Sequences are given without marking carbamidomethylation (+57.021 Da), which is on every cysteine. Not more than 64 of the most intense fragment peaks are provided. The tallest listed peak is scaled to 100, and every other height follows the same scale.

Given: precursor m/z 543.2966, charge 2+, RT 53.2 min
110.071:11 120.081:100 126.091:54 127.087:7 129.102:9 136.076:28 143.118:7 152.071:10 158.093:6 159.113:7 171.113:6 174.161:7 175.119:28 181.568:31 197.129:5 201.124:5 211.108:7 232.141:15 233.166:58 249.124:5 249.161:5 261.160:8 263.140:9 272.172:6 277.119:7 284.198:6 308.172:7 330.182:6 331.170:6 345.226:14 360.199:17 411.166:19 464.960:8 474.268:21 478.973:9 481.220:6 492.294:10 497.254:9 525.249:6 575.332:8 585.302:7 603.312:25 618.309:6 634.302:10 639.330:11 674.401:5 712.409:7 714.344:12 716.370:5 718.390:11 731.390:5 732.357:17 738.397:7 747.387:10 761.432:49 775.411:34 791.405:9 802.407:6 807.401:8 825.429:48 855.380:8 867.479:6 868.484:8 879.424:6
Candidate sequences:
1. FISVM[Oxidation]K[Acetyl]FR, probability 99%
Theoretical neutral mass: 1084.5739 Da; Bond coverage: 5 of 7; Order not fixed by the main ion series: F1-I2, K6-F7
Annotation: 175.119: y1; 492.294: y3; 639.330: y4; 738.397: y5; 825.429: y6; 261.160: b2; 158.093: y1-NH3; 575.332: y4-CH4SO; 674.401: y5-CH4SO; 761.432: y6-CH4SO; 330.182: b3-H2O; 233.166: a2; 120.081: Imm-F; 126.091: Imm-K(ac)-NH3; 143.118: Imm-K(ac)

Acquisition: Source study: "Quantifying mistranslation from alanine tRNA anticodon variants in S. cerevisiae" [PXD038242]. Derived from Saccharomyces cerevisiae. Experimental condition: material: cells; medium: medium lacking leucine and uracil. For digestion, trypsin was used. The mass spectrometer used was Orbitrap Eclipse, with HCD as the fragmentation method.